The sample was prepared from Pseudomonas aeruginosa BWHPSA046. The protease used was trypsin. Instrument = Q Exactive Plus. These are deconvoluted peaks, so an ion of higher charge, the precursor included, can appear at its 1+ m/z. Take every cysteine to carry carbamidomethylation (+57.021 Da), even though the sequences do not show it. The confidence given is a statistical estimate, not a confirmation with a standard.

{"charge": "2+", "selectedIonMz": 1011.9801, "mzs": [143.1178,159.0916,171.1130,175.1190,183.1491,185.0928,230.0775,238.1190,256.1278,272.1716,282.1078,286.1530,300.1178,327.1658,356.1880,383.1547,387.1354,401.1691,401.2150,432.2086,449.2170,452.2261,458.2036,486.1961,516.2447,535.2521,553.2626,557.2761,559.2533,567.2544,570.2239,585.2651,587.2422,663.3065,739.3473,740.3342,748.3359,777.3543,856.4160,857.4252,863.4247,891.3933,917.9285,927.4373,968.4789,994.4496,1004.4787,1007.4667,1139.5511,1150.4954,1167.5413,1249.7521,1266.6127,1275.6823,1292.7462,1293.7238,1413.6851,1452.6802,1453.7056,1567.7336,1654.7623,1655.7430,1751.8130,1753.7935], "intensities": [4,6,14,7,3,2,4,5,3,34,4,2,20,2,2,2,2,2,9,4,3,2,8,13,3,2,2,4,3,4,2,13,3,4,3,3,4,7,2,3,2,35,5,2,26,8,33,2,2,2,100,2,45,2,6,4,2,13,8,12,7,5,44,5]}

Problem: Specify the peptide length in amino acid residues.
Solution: 17 residues in total.

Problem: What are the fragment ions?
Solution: 175.12 -> y1 +R | 272.17 -> y2 +P | 401.22 -> y3 +E | 516.24 -> y4 +D | 663.31 -> y5 +F | 777.35 -> y6 +N | 891.39 -> y7 +N | 1004.48 -> y8 +L | 1167.54 -> y9 +Y | 1266.61 -> y10 +V | 1452.68 -> y11 +W | 1567.73 -> y12 +D | 1654.76 -> y13 +S | 171.11 -> b2 +VA | 856.42 -> b8 | 1751.81 -> b15 | 917.93 -> y15-H2O++ | 553.26 -> b6-H2O | 739.35 -> b7-H2O | 143.12 -> a2 | 185.09 -> int(PS) | 282.11 -> int(PSD-H2O) | 286.15 -> int(WV) | 300.12 -> int(PSD) | 401.17 -> int(TPSD) | 449.22 -> int(WVY) | 486.20 -> int(PSDW) | 585.27 -> int(PSDWV) | 748.34 -> int(PSDWVY) | 159.09 -> imm W | 1453.71 -> y11 isotope | 1655.74 -> y13 isotope

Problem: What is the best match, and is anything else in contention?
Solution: VATPSDWVYLNNFDEPR 99%

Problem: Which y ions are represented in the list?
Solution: y1, y2, y3, y4, y5, y6, y7, y8, y9, y10, y11, y12 and y13.

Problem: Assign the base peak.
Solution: m/z 1167.5413, ion y9, the last 9 residues (YLNNFDEPR), charge 1+.